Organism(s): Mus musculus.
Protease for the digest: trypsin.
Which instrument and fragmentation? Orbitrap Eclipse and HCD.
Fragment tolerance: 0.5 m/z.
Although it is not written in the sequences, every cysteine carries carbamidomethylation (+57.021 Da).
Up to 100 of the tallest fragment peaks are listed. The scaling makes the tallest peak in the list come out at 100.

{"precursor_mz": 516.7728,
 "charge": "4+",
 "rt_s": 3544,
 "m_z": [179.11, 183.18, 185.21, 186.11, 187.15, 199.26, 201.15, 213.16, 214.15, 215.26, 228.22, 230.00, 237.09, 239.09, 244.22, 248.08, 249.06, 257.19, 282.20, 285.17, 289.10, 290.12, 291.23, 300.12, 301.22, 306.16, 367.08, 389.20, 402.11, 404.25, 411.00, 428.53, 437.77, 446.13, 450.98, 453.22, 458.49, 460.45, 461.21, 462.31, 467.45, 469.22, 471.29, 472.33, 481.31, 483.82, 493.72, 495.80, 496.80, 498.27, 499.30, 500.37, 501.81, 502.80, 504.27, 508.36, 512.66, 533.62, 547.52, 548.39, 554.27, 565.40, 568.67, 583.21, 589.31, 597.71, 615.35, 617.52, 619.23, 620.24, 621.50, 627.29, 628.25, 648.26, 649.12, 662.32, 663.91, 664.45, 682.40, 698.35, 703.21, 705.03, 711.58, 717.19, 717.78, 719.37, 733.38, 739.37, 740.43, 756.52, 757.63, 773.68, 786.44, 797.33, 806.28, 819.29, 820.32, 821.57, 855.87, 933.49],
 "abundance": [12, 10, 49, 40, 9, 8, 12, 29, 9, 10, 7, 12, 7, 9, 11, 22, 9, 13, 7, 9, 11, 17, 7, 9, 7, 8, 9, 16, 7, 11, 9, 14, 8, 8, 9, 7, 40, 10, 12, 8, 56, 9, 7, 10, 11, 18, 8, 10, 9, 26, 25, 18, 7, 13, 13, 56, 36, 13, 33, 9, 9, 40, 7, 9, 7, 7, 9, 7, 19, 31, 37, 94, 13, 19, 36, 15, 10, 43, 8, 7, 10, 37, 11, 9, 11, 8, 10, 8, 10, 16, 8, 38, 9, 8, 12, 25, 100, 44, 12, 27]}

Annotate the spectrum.
248.08 (y2 +TK) | 458.49 (y4 +PI) | 756.52 (y7 +QAV) | 547.52 (y10^2+ +THV) | 705.03 (y13^2+ +ISD) | 773.68 (y14^2+ +H) | 565.40 (y15^3+ +F) | 627.29 (y16^3+ +W) | 739.37 (y7-NH3) | 512.66 (precursor-H2O^4+) | 757.63 (y7 isotope)

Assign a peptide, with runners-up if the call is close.
GQWFHISDTHVQAVPITK
Est. probability: 99%
Not ruled out: -

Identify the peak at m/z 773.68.
The signal at m/z 773.68 corresponds to y14^2+, namely the last 14 residues (HISDTHVQAVPITK), charge 2+.

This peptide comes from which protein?
Ubiquitin carboxyl-terminal hydrolase 16 (Usp16, Q99LG0), residues 793 to 810.

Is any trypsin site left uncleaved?
It has none.